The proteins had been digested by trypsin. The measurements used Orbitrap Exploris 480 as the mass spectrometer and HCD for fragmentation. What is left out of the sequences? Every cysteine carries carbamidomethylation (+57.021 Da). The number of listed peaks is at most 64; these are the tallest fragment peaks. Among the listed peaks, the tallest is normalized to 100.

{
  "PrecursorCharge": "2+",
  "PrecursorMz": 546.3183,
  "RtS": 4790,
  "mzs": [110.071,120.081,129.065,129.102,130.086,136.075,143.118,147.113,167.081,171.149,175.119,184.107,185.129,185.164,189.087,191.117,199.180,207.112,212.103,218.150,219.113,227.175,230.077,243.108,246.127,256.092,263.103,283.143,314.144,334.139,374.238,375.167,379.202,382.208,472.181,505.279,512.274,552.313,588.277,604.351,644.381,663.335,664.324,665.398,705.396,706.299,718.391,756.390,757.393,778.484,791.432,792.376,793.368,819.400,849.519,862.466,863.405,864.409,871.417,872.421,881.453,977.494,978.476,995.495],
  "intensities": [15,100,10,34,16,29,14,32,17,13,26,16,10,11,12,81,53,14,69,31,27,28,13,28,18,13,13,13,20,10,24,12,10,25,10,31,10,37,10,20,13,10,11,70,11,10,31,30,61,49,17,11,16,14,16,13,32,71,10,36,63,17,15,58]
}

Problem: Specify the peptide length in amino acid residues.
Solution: Residues: 10.

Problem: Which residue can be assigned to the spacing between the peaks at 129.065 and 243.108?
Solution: The residue mass of asparagine (N) is 114.043, which matches the gap of 114.043.

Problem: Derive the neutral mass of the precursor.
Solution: From (m/z − 1.00728) × 2 we get 1090.622 Da.

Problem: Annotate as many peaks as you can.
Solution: 175.119 y1 +R; 552.313 y4 +TIY; 665.398 y5 +L; 778.484 y6 +L; 849.519 y7 +A; 129.065 b2 +AG; 243.108 b3 +N; 314.144 b4 +A; 136.075 imm. Y

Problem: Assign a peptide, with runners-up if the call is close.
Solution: AGNALLTIYR (very likely, 90%)
Probably co-isolated: AFDPFYTTK (2+), giving 147.113 y1; 219.113 b2; 334.139 b3; 512.274 y4; 756.390 y6; 871.417 y7